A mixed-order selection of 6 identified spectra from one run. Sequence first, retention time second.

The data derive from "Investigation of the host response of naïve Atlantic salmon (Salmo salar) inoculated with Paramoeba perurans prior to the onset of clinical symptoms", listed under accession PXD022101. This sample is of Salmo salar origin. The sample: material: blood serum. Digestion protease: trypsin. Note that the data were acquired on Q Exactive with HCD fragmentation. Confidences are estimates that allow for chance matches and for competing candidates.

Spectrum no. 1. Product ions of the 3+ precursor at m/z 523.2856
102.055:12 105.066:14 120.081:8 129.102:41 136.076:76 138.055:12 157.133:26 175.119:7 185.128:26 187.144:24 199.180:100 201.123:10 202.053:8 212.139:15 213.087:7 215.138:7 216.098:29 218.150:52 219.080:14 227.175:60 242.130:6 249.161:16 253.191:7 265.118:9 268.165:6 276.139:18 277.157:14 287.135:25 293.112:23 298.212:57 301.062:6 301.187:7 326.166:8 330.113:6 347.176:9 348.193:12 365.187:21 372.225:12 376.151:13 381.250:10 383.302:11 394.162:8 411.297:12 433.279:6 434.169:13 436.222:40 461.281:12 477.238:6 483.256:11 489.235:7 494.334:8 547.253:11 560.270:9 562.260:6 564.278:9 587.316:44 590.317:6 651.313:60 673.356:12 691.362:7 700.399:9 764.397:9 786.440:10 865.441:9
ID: LLALYETISQAM[+15.9949]KA - 0.99
Fragment ions:
102.055 12 E immonium
105.066 14 ?
120.081 8 ?
129.102 41 ?
136.076 76 Y immonium
138.055 12 ?
157.133 26 internal LA-CO
175.119 7 ?
185.128 26 internal LA
187.144 24 internal TI-CO
199.180 100 a2
201.123 10 y2-NH3
202.053 8 ?
212.139 15 ?
213.087 7 ?
215.138 7 internal TI
216.098 29 internal SQ
218.150 52 y2
219.080 14 internal AM[+15.9949]
227.175 60 b2
242.130 6 ?
249.161 16 internal LY-CO
253.191 7 ?
265.118 9 internal YE-CO
268.165 6 ?
276.139 18 internal M[+15.9949]K
277.157 14 internal LY
287.135 25 internal SQA
293.112 23 internal YE
298.212 57 b3
301.062 6 ?
301.187 7 y3-CH4SO
326.166 8 ?
330.113 6 ?
347.176 9 y3-H2O
348.193 12 internal ALY
365.187 21 y3
372.225 12 y4-CH4SO
376.151 13 internal YET-H2O
381.250 10 ?
383.302 11 a4
394.162 8 internal YET
411.297 12 b4
433.279 6 ?
434.169 13 internal SQAM[+15.9949]
436.222 40 y4
461.281 12 ?
477.238 6 internal ALYE
483.256 11 ?
489.235 7 y9-NH3++
494.334 8 ?
547.253 11 y5-NH3
560.270 9 ?
562.260 6 ?
564.278 9 y5
587.316 44 y6-CH4SO
590.317 6 ?
651.313 60 y6
673.356 12 ?
691.362 7 ?
700.399 9 y7-CH4SO
764.397 9 y7
786.440 10 b7-H2O
865.441 9 y8
RT (min): 44.5

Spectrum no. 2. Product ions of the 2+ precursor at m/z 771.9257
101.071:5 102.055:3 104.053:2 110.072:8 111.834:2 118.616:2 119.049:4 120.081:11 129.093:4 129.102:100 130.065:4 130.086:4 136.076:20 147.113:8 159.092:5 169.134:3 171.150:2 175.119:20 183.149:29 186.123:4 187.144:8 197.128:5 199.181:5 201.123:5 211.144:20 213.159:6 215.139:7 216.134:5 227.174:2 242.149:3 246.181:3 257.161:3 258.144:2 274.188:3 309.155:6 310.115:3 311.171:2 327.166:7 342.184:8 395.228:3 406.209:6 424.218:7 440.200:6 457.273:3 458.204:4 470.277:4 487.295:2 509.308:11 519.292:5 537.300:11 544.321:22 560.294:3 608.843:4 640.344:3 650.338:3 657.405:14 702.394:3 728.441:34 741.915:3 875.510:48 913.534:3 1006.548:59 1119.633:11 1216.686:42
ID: [-17.0265]-QSKPIMFALGNVVR - 0.99
Fragment ions:
101.071 5 Q immonium
102.055 3 ?
104.053 2 M immonium
110.072 8 ?
111.834 2 ?
118.616 2 ?
119.049 4 ?
120.081 11 F immonium
129.093 4 ?
129.102 100 ?
130.065 4 ?
130.086 4 ?
136.076 20 ?
147.113 8 ?
159.092 5 ?
169.134 3 ?
171.150 2 ?
175.119 20 y1
183.149 29 internal PI-CO
186.123 4 ?
187.144 8 ?
197.128 5 ?
199.181 5 ?
201.123 5 ?
211.144 20 internal PI
213.159 6 ?
215.139 7 ?
216.134 5 internal SK
227.174 2 ?
242.149 3 internal ALG
246.181 3 ?
257.161 3 y2-NH3
258.144 2 ?
274.188 3 y2
309.155 6 b3-H2O
310.115 3 ?
311.171 2 ?
327.166 7 b3
342.184 8 internal PIM
395.228 3 ?
406.209 6 b4-H2O
424.218 7 b4
440.200 6 ?
457.273 3 ?
458.204 4 ?
470.277 4 y4-NH3
487.295 2 y4
509.308 11 a5
519.292 5 b5-H2O
537.300 11 b5
544.321 22 y5
560.294 3 internal PIMFA
608.843 4 y11++
640.344 3 ?
650.338 3 b6-H2O
657.405 14 y6
702.394 3 ?
728.441 34 y7
741.915 3 ?
875.510 48 y8
913.534 3 ?
1006.548 59 y9
1119.633 11 y10
1216.686 42 y11
RT (min): 47.1

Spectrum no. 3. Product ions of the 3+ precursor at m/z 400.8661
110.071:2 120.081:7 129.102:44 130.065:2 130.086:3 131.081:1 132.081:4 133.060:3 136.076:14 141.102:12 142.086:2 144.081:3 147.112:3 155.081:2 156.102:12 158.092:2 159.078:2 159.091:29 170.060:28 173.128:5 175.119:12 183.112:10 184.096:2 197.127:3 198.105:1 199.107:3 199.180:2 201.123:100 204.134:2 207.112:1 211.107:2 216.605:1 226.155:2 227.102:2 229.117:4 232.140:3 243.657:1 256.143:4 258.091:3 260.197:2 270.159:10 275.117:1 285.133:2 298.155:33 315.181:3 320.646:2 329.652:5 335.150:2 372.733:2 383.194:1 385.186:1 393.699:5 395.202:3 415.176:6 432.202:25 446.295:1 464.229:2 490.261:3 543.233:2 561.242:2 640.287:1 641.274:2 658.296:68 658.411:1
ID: DIWKPEPC[+57.0215]R - 0.99
Fragment ions:
110.071 2 ?
120.081 7 ?
129.102 44 ?
130.065 2 ?
130.086 3 ?
131.081 1 ?
132.081 4 ?
133.060 3 ?
136.076 14 ?
141.102 12 ?
142.086 2 ?
144.081 3 ?
147.112 3 ?
155.081 2 ?
156.102 12 ?
158.092 2 y1-NH3
159.078 2 ?
159.091 29 W immonium
170.060 28 ?
173.128 5 ?
175.119 12 y1
183.112 10 ?
184.096 2 ?
197.127 3 ?
198.105 1 ?
199.107 3 internal PE-CO
199.180 2 ?
201.123 100 a2
204.134 2 ?
207.112 1 ?
211.107 2 b2-H2O
216.605 1 y3++
226.155 2 internal KP
227.102 2 internal PE
229.117 4 b2
232.140 3 ?
243.657 1 ?
256.143 4 ?
258.091 3 internal PC[+57.0215]
260.197 2 ?
270.159 10 ?
275.117 1 ?
285.133 2 ?
298.155 33 ?
315.181 3 internal WK
320.646 2 y5-H2O++
329.652 5 y5++
335.150 2 y2
372.733 2 ?
383.194 1 ?
385.186 1 y6-NH3++
393.699 5 y6++
395.202 3 ?
415.176 6 y3-NH3
432.202 25 y3
446.295 1 ?
464.229 2 ?
490.261 3 ?
543.233 2 y4-H2O
561.242 2 y4
640.287 1 y5-H2O
641.274 2 y5-NH3
658.296 68 y5
658.411 1 ?
RT (min): 24.1

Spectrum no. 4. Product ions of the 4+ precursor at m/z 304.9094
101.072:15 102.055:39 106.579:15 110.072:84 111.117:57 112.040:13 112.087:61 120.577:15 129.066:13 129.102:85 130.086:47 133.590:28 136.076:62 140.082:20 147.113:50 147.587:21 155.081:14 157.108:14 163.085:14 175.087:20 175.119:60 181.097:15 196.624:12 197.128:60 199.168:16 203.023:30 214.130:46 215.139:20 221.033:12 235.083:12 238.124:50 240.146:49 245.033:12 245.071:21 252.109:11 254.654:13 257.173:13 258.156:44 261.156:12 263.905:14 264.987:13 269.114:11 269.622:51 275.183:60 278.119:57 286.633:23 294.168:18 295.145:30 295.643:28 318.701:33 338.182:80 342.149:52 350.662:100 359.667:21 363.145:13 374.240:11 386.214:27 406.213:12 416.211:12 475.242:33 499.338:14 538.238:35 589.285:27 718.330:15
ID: RTQLENHYR - 0.99
Fragment ions:
101.072 15 Q immonium
102.055 39 E immonium
106.579 15 ?
110.072 84 H immonium
111.117 57 ?
112.040 13 ?
112.087 61 R-NH3 immonium
120.577 15 b2-H2O++
129.066 13 ?
129.102 85 ?
130.086 47 ?
133.590 28 ?
136.076 62 Y immonium
140.082 20 ?
147.113 50 ?
147.587 21 ?
155.081 14 ?
157.108 14 y1-H2O
163.085 14 ?
175.087 20 ?
175.119 60 y1
181.097 15 ?
196.624 12 ?
197.128 60 ?
199.168 16 ?
203.023 30 ?
214.130 46 ?
215.139 20 ?
221.033 12 ?
235.083 12 ?
238.124 50 y3++
240.146 49 b2-H2O
245.033 12 ?
245.071 21 ?
252.109 11 ?
254.654 13 ?
257.173 13 ?
258.156 44 b2
261.156 12 ?
263.905 14 ?
264.987 13 ?
269.114 11 ?
269.622 51 ?
275.183 60 ?
278.119 57 ?
286.633 23 y4-NH3++
294.168 18 ?
295.145 30 y4++
295.643 28 ?
318.701 33 ?
338.182 80 y2
342.149 52 ?
350.662 100 y5-H2O++
359.667 21 y5++
363.145 13 ?
374.240 11 ?
386.214 27 b3
406.213 12 prec+++
416.211 12 y6++
475.242 33 y3
499.338 14 ?
538.238 35 ?
589.285 27 y4
718.330 15 y5
RT (min): 9.0

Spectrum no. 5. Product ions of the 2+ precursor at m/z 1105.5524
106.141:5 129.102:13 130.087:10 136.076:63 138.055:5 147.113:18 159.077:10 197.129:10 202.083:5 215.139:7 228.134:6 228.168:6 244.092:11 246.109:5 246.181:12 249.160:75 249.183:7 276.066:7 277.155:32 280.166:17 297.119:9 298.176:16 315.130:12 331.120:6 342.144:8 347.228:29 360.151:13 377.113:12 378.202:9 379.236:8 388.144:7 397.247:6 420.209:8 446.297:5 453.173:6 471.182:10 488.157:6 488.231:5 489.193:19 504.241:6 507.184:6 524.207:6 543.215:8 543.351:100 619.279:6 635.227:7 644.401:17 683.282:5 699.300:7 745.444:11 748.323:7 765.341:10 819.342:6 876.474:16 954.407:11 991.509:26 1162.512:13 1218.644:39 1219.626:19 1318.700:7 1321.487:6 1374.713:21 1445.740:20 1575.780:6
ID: YITGSNEAGVNIDMTTPVTVK - 0.99
Fragment ions:
106.141 5 ?
129.102 13 y1-H2O
130.087 10 y1-NH3
136.076 63 Y immonium
138.055 5 ?
147.113 18 y1
159.077 10 internal TG
197.129 10 internal PV
202.083 5 internal SN
215.139 7 internal IT
228.134 6 internal NI
228.168 6 y2-H2O
244.092 11 internal NE
246.109 5 internal TGS
246.181 12 y2
249.160 75 a2
249.183 7 ?
276.066 7 ?
277.155 32 b2
280.166 17 internal TPV-H2O
297.119 9 internal NEA-H2O
298.176 16 internal TPV
315.130 12 internal NEA
331.120 6 ?
342.144 8 ?
347.228 29 y3
360.151 13 internal TGSN
377.113 12 ?
378.202 9 b3
379.236 8 ?
388.144 7 internal GSNE
397.247 6 internal PVTV
420.209 8 ?
446.297 5 y4
453.173 6 ?
471.182 10 ?
488.157 6 ?
488.231 5 ?
489.193 19 ?
504.241 6 b5-H2O
507.184 6 ?
524.207 6 ?
543.215 8 ?
543.351 100 y5
619.279 6 b6-NH3
635.227 7 ?
644.401 17 y6
683.282 5 ?
699.300 7 ?
745.444 11 y7
748.323 7 b7-NH3
765.341 10 b7
819.342 6 b8-NH3
876.474 16 y8
954.407 11 ?
991.509 26 y9
1162.512 13 ?
1218.644 39 y11
1219.626 19 ?
1318.700 7 ?
1321.487 6 ?
1374.713 21 y13
1445.740 20 y14
1575.780 6 ?
RT (min): 37.7

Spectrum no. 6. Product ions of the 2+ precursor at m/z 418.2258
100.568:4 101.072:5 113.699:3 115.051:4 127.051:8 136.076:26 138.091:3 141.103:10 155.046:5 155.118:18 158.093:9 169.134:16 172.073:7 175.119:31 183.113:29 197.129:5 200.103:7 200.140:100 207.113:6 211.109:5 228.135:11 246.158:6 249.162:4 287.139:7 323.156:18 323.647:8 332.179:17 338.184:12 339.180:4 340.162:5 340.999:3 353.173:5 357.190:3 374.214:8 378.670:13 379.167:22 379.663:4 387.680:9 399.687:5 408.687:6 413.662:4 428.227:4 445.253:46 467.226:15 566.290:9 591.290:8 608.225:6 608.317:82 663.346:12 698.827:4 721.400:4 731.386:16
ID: NLYAQAR - 0.99
Fragment ions:
100.568 4 ?
101.072 5 Q immonium
113.699 3 ?
115.051 4 ?
127.051 8 ?
136.076 26 Y immonium
138.091 3 ?
141.103 10 ?
155.046 5 ?
155.118 18 ?
158.093 9 y1-NH3
169.134 16 ?
172.073 7 ?
175.119 31 y1
183.113 29 ?
197.129 5 ?
200.103 7 internal AQ
200.140 100 a2
207.113 6 ?
211.109 5 b2-NH3
228.135 11 b2
246.158 6 y2
249.162 4 ?
287.139 7 ?
323.156 18 ?
323.647 8 ?
332.179 17 ?
338.184 12 ?
339.180 4 ?
340.162 5 ?
340.999 3 ?
353.173 5 ?
357.190 3 y3-NH3
374.214 8 y3
378.670 13 ?
379.167 22 ?
379.663 4 ?
387.680 9 ?
399.687 5 ?
408.687 6 ?
413.662 4 ?
428.227 4 y4-NH3
445.253 46 y4
467.226 15 ?
566.290 9 ?
591.290 8 y5-NH3
608.225 6 ?
608.317 82 y5
663.346 12 ?
698.827 4 ?
721.400 4 y6
731.386 16 ?
RT (min): 13.2